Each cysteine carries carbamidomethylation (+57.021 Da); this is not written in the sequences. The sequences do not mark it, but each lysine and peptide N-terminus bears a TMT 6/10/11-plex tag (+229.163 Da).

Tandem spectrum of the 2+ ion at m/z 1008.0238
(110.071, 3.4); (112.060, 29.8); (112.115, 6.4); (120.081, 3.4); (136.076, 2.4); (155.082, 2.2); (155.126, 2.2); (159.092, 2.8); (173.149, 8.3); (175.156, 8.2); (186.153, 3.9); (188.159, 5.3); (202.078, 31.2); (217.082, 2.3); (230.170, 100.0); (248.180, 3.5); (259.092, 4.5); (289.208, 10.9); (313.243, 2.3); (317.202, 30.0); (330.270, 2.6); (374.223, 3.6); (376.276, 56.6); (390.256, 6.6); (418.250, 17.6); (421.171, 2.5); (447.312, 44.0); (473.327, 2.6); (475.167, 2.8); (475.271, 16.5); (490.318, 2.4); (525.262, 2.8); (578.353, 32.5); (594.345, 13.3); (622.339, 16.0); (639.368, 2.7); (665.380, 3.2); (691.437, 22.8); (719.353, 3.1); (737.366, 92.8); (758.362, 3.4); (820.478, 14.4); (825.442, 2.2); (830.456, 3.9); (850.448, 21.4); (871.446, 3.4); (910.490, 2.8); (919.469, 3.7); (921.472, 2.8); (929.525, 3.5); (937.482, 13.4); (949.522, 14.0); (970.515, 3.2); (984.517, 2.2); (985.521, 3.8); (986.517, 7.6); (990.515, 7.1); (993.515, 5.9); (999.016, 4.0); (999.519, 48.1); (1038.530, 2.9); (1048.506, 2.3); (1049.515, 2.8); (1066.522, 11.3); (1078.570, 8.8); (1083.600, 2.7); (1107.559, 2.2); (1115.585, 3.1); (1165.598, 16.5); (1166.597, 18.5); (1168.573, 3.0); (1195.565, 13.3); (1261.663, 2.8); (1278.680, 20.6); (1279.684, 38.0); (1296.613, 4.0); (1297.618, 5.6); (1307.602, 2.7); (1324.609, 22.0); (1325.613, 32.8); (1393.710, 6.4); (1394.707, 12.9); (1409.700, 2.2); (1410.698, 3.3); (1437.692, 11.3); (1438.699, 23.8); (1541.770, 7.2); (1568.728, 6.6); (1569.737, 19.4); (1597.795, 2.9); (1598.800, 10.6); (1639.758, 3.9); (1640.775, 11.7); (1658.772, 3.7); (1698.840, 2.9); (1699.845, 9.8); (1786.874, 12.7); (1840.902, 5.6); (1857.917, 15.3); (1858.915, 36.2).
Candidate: STGFDLSEEELMAK
Reliability: 0.70
Other contenders: STGFDLSEEEIMAK, 0.30
These differ only by I and L, which have the same mass.
Labelled peaks for the first candidate:
mz,ion
120.081,immonium F
217.082,int(SE)
230.170,whole tag
259.092,int(EE)
289.208,a1
317.202,b1
376.276,y1
390.256,a2
418.250,b2
421.171,int(TGFD)
447.312,y2
475.167,int(SEEE)
475.271,b3
578.353,y3
594.345,a4
622.339,b4
691.437,y4
719.353,b5-18
737.366,b5
820.478,y5
850.448,b6
919.469,b7-18
937.482,b7
949.522,y6
999.016,precursor-18^2
999.519,precursor-17^2
1038.530,a8
1048.506,b8-18
1049.515,b8-18+i
1066.522,b8
1078.570,y7
1165.598,y8
1166.597,y8+i
1195.565,b9
1261.663,y9-17
1278.680,y9
1296.613,a10
1297.618,a10+i
1324.609,b10
1325.613,b10+i
1393.710,y10
1409.700,a11
1410.698,a11+i
1437.692,b11
1568.728,b12
1597.795,y12
1639.758,b13
1698.840,y13

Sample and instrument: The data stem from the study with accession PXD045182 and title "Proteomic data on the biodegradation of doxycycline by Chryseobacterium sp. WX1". Source organism: Chryseobacterium sp. P567. Sample details: strain: WX1; material: cells; time: 24 h; medium: doxycycline degradation medium. Protein digestion was performed with trypsin. Instrument: Orbitrap Exploris 480, HCD.